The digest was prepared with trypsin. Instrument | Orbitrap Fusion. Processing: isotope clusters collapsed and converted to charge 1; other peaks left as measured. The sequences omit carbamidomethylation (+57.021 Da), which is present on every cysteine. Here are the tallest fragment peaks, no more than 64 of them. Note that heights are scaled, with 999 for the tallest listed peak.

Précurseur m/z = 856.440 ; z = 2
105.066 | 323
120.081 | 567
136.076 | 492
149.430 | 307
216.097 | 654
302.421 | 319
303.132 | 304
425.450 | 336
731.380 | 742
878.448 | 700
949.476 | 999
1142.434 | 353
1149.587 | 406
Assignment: SQSLFSLAFGVGTQNR
Confidence: 90%
Mods: none; Chemical formula: C75H118N22O24; Monoisotopic mass: 1710.8689 Da; Bonds covered: 6 of 15; Measured neutral mass: 1710.865 Da; Stretches of unproven order: S1-Q2, L4-F5, S6-L7, G10-R16
Peak labels: 120.081 = F immonium; 216.097 = b2; 303.132 = b3; 731.380 = y7; 878.448 = y8; 949.476 = y9; 1149.587 = y11